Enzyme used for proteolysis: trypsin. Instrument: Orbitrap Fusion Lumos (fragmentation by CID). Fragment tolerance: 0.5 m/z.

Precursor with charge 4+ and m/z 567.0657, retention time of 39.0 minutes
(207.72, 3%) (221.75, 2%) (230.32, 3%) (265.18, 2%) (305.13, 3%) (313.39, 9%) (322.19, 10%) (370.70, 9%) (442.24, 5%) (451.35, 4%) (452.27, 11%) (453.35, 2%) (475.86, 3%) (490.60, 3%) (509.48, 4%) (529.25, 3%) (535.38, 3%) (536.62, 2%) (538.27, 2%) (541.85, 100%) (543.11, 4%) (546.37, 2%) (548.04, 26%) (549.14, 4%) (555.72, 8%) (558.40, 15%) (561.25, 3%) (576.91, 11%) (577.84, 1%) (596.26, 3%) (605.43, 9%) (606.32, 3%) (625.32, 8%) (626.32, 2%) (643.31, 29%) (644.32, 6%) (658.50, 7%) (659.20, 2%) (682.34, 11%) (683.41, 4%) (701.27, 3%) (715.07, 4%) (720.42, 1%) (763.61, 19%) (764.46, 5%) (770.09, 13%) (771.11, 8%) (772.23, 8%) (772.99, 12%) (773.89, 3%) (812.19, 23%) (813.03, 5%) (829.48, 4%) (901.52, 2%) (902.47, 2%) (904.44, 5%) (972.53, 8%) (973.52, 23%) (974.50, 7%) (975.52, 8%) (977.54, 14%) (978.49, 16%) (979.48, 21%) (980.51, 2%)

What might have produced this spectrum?
(+304.21)-HSNPPLYPSRPSVGTVPR
Conf.: confident
Alternatives: -

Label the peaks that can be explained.
322.19  b3 2+
370.70  b4 2+
442.24  b1
541.85  y15 3+
576.91  y11 2+
625.32  b3-H2O
626.32  b3-H2O 13C
643.31  b3
644.32  b3 13C
658.50  y12 2+
715.07  y13 2+
763.61  y14 2+
812.19  y15 2+